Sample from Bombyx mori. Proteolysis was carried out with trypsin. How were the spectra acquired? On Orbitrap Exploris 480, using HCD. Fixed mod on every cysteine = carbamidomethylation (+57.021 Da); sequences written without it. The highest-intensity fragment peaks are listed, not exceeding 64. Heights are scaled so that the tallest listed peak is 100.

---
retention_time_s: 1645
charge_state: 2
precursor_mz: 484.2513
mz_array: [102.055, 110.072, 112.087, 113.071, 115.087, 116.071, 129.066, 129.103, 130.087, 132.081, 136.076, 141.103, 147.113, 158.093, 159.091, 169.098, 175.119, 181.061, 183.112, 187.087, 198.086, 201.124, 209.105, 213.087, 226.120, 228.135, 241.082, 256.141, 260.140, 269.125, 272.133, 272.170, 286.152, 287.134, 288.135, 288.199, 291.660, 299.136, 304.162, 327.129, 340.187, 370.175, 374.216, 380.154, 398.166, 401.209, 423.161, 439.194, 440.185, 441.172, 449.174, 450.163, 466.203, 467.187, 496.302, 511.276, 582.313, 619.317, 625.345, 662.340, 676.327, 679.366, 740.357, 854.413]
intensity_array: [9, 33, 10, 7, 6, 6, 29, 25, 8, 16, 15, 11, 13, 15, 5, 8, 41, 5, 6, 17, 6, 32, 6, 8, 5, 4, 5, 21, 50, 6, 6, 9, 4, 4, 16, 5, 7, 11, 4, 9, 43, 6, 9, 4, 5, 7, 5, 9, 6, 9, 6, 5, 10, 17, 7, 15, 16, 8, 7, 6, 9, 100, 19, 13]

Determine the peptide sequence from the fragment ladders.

The precursor has m/z 484.2513 and charge 2+, which gives a neutral mass of 966.488 Da.

y series | from C-terminus | start H2O + H+ (19.018):
y1 175.119: +156.101 = R
y2 288.199: +113.080 = L/I
y4 496.302: +208.103 = a mass that would fit A + H
y5 625.345: +129.043 = E
y6 740.357: +115.012 = D
y7 854.413: +114.056 = N
From the end of the y ladder to the whole peptide (MH+): 113.08 = L/I

The steps fix LNDE[208.103]LR, where a mass stands for residues that they leave open. Leu and Ile weigh the same, so both are written L.

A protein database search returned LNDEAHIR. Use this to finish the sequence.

AH accounts for the 208.103 gap (calc. 208.096).
The whole peptide comes to 966.488 Da, against 966.488 measured.

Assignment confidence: good
Peak identities: immonium E 102.055; immonium H 110.072; immonium R-NH3 112.087; y1-NH3 158.093; y1 175.119; b2 228.135; y2 288.199; y4 496.302; y5 625.345; y6 740.357; y7 854.413
Probably co-isolated: TWPAHAQR [z=2] - b2 288.135; y3 374.216; y4 511.276; y5 582.313; y6 679.366